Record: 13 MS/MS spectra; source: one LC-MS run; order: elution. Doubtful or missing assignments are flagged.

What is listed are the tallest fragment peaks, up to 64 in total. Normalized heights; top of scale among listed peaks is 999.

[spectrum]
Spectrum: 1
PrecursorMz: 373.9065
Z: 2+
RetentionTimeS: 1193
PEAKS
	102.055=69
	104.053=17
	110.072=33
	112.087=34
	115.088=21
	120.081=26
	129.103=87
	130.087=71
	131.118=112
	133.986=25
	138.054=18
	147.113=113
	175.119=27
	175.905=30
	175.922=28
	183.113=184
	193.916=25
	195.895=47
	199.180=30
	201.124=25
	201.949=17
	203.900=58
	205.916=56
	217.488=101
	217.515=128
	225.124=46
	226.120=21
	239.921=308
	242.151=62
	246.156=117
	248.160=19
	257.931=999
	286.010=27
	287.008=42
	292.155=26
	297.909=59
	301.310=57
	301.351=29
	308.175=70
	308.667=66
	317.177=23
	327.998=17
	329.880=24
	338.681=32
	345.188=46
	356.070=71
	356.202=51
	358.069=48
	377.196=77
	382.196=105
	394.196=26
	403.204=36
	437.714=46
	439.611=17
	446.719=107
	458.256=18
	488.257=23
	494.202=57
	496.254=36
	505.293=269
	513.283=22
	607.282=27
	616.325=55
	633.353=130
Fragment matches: no assignments
Plausible peptides: no confident match

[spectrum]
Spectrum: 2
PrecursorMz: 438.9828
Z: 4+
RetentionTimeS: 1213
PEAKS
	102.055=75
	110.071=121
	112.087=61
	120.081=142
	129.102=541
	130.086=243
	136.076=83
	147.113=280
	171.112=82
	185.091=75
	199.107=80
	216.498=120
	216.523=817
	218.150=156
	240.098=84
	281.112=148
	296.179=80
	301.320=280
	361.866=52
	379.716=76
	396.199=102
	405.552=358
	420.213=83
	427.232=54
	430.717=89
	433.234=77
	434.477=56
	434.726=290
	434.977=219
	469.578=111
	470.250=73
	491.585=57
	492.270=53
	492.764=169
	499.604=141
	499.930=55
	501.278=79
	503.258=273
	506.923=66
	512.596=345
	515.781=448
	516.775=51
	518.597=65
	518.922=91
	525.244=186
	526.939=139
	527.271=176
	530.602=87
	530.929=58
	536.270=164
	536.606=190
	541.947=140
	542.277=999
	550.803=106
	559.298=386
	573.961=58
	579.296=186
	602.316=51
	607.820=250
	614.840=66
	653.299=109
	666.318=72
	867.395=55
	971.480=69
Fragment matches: no assignments
Plausible peptides: unidentified

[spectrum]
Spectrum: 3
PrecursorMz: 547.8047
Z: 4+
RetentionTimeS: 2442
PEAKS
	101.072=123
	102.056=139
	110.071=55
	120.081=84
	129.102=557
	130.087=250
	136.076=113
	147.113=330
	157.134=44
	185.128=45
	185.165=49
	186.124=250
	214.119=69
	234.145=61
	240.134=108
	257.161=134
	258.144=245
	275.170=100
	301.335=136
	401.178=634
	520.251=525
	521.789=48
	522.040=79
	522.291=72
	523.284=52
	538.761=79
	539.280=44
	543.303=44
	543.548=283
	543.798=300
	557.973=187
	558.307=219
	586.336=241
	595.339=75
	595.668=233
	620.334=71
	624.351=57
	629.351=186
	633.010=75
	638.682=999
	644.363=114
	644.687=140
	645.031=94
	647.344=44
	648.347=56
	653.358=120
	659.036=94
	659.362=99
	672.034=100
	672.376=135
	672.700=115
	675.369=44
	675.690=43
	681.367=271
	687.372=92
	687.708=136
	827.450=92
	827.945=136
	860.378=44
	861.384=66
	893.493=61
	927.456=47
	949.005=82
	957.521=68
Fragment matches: no assignments
Plausible peptides: no reliable match

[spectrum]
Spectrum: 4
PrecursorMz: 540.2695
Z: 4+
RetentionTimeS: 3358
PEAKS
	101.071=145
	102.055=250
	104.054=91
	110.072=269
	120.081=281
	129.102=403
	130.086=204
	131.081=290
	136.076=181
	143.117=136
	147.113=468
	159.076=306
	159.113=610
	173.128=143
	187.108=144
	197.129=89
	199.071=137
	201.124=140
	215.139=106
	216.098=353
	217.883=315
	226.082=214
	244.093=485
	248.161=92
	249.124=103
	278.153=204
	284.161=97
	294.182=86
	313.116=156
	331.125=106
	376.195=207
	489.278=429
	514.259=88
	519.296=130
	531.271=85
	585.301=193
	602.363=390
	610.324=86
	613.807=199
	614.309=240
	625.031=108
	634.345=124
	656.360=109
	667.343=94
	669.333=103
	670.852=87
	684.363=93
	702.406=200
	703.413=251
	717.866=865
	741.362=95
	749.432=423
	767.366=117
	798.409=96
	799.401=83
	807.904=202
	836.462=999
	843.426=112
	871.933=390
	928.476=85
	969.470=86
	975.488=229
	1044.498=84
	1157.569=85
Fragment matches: y(1) 147.113 | y(2) 278.153 | y(4) 519.296 | y(8) 969.470 | y(14)++ 807.904 | y(15)++ 843.426 | y(16)++ 871.933 | y(17)++ 928.476 | y(19)+++ 667.343 | b(2) 159.076 | y(1)-H2O 129.102 | y(1)-NH3 130.086 | a(2) 131.081 | imm(Q) 101.071 | imm(M) 104.054 | imm(H) 110.072 | imm(F) 120.081
Plausible peptides:
#1 ASSGLGAPRTHGPSTFDLQMK (0.90)

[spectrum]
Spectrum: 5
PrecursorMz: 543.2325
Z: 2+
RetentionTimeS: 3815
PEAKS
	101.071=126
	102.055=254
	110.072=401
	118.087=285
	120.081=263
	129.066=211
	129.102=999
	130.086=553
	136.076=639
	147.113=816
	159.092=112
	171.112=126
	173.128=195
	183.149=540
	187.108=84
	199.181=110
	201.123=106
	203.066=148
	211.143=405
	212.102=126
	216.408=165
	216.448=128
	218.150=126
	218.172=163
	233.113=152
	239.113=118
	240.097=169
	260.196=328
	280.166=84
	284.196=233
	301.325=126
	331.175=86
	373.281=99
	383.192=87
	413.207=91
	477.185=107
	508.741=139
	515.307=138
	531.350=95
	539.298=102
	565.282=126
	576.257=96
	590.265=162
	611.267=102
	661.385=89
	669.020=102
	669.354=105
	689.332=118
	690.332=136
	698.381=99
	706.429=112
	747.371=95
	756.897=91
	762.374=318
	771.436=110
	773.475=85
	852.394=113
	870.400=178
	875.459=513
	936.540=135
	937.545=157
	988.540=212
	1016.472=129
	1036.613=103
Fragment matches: no assignments
Plausible peptides: unknown

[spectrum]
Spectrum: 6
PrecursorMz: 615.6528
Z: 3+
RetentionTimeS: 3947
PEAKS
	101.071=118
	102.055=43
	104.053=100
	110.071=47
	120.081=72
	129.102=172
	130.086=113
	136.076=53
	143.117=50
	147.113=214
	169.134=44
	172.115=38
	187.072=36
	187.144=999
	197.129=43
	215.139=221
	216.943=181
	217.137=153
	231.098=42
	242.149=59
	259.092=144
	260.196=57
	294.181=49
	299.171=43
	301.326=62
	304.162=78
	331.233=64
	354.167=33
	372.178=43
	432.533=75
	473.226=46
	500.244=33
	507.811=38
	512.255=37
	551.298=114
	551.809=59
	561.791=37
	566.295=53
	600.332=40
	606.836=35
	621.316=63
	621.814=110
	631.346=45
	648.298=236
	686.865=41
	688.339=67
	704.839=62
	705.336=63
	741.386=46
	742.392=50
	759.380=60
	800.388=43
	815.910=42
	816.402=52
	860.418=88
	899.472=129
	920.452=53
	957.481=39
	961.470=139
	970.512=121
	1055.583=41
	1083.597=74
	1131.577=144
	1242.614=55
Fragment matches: no assignments
Plausible peptides: no reliable match
Part of the spectrum fits: VRMNVLADALK [z=2] - y(1) 147.113 | y(2) 260.196 | y(3) 331.233 | b(5) 600.332 | b(8) 899.472 | b(9) 970.512 | b(10) 1083.597

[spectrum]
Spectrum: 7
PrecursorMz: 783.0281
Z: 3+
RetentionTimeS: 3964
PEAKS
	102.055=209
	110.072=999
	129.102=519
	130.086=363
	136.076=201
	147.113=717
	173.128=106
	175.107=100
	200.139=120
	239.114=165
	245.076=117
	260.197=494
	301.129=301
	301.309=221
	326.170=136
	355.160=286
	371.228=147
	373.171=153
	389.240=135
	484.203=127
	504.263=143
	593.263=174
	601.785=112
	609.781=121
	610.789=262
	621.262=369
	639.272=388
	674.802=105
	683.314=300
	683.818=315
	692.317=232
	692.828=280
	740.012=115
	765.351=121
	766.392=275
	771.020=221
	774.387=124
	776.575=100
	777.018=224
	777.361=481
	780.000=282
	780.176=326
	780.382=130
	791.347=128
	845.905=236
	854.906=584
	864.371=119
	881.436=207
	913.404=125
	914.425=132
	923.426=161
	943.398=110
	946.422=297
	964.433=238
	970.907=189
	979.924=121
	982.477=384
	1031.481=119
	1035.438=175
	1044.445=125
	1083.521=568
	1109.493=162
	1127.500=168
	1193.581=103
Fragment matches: no assignments
Plausible peptides: no peptide assigned

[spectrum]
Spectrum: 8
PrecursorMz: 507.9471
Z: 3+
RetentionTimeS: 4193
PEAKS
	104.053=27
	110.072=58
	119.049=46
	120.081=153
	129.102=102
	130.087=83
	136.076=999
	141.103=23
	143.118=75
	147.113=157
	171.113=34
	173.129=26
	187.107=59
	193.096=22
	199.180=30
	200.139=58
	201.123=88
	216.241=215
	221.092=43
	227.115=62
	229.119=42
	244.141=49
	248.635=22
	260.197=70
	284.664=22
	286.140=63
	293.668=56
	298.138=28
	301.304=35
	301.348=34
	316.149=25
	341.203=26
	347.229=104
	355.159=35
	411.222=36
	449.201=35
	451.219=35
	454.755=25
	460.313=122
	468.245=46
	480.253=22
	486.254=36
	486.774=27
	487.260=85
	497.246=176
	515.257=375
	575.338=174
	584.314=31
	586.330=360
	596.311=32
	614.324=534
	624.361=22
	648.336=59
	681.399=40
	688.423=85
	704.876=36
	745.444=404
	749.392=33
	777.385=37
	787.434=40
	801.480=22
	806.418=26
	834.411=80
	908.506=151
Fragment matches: y(1) 147.113 | y(5) 575.338 | y(6) 688.423 | y(7) 745.444 | y(13)++ 704.876 | b(2) 201.123 | b(7) 777.385 | b(8) 834.411 | y(1)-H2O 129.102 | y(1)-NH3 130.087 | a(2) 173.129 | a(7) 749.392 | a(8) 806.418 | imm(F) 120.081
Plausible peptides:
#1 LSRGSFEGLESLVK (0.98)

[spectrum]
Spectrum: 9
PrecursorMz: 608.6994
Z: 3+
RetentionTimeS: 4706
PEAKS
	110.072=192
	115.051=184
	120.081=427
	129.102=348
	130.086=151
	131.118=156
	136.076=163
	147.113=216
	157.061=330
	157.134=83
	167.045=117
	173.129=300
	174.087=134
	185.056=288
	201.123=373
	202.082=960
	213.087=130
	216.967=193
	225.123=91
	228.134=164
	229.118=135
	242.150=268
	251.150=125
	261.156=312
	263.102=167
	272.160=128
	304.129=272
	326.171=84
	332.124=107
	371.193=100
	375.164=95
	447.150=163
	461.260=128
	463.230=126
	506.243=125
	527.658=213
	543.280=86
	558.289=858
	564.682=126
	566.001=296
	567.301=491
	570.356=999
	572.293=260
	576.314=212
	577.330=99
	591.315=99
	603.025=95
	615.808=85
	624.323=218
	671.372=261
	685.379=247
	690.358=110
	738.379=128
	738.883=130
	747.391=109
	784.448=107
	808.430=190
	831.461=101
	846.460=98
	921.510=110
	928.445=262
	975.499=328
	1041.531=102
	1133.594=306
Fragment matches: no assignments
Plausible peptides: no peptide assigned
Part of the spectrum fits: SNFDLNPDLHLPAENK [z=3] - y(1) 147.113 | b(2) 202.082 | y(2) 261.156 | y(5) 558.289 | y(6) 671.372 | y(7) 808.430 | y(8) 921.510 | y(10) 1133.594

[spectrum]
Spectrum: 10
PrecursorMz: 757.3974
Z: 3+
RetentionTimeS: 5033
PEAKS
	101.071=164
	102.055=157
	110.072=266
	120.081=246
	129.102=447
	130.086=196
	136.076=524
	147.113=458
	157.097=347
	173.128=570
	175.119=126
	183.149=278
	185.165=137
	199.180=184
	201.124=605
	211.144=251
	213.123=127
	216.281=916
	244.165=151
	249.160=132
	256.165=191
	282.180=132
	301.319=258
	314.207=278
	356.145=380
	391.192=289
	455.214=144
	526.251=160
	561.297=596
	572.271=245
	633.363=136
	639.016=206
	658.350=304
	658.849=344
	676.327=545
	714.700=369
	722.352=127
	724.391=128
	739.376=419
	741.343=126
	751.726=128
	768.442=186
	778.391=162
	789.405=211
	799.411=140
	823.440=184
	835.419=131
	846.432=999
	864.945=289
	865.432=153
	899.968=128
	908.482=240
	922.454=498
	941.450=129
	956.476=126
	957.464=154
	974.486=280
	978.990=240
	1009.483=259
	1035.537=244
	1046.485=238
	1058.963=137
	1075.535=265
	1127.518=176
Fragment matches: y(1) 147.113 | y(15)++ 799.411 | y(16)++ 864.945 | y(17)++ 922.454 | y(18)++ 978.990 | y(19)++ 1035.537 | b(2) 201.124 | b(3) 314.207 | y(1)-H2O 129.102 | y(1)-NH3 130.086 | a(2) 173.128 | precursor-NH3+++ 751.726 | imm(Q) 101.071 | imm(E) 102.055
Plausible peptides:
#1 SILLDMATRPAGQNLQGIEDK (0.90)

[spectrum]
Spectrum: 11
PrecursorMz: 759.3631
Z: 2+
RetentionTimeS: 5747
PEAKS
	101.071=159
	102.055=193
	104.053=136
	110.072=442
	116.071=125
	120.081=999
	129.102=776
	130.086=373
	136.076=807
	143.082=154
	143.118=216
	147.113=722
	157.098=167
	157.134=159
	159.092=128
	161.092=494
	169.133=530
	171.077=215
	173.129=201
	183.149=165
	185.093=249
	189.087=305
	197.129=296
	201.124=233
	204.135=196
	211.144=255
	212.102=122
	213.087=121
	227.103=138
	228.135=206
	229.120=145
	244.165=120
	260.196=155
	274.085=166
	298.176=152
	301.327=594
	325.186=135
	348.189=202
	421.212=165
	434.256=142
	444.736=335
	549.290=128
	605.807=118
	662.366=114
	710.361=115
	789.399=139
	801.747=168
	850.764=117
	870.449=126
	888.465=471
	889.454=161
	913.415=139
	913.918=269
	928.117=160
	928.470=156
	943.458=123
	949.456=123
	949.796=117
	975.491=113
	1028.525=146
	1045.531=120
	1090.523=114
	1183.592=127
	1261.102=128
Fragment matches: no assignments
Plausible peptides: unknown

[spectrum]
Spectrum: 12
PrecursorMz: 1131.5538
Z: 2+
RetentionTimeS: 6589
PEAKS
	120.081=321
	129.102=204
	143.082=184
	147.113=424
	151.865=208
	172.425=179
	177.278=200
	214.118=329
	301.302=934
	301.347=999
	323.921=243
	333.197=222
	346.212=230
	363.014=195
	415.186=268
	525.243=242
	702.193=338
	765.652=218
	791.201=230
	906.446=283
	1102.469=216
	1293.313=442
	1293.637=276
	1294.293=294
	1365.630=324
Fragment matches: no assignments
Plausible peptides: unassigned

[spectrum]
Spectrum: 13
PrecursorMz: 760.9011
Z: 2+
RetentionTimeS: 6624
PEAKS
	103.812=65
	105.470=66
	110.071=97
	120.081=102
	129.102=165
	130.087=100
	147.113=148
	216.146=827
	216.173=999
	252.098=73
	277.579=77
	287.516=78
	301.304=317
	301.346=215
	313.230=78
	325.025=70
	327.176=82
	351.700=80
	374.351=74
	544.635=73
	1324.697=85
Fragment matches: no assignments
Plausible peptides: not identified

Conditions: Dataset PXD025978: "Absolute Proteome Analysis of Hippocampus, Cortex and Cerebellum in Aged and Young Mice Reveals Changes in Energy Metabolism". Source organism: Mus musculus. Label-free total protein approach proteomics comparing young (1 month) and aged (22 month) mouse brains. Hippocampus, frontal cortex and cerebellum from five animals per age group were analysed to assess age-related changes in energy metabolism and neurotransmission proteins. The digesting enzyme was trypsin. Spectra from Q Exactive HF, fragmentation method HCD.